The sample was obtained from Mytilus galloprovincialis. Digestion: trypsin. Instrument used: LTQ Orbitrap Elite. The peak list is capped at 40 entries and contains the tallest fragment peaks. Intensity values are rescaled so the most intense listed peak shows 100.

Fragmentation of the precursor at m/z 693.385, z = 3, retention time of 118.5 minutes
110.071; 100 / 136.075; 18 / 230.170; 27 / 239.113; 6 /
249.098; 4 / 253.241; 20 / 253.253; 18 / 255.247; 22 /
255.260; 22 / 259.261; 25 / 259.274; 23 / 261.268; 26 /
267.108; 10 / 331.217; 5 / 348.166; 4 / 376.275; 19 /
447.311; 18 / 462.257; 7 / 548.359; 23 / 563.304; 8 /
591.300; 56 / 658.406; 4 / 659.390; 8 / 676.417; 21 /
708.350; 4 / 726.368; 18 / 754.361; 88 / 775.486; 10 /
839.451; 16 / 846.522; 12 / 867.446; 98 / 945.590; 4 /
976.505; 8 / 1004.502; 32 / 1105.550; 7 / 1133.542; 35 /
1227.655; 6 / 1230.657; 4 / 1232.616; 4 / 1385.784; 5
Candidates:
1. (+229.16)-TMEYLHEVAVQTAK(+229.16) - 0.99
Calculated mass: 2077.1284 Da | Matched intensity: 79% | Bond coverage: 13 of 13 | Protein match: Trifunctional enzyme subunit alpha, mitochondrial (MGAL_10B033388, A0A8B6CMG1) | Position in protein: 235-248 | Organism: Mytilus galloprovincialis | Observed mass: 2077.133 Da
Interpreted peaks: imm H = 110.07; imm Y = 136.08; intact tag = 230.17; internal HE-CO = 239.11; internal HE-H2O = 249.10; internal HE = 267.11; b(1) = 331.22; y(1) = 376.28; y(2) = 447.31; b(2) = 462.26; y(3) = 548.36; a(3) = 563.30; b(3) = 591.30; y(4)-H2O = 658.41; y(4)-NH3 = 659.39; y(4) = 676.42; a(4) = 726.37; b(4) = 754.36; y(5) = 775.49; a(5) = 839.45; y(6) = 846.52; b(5) = 867.45; y(7) = 945.59; a(6) = 976.51; b(6) = 1004.50; a(7) = 1105.55; b(7) = 1133.54; b(8) = 1232.62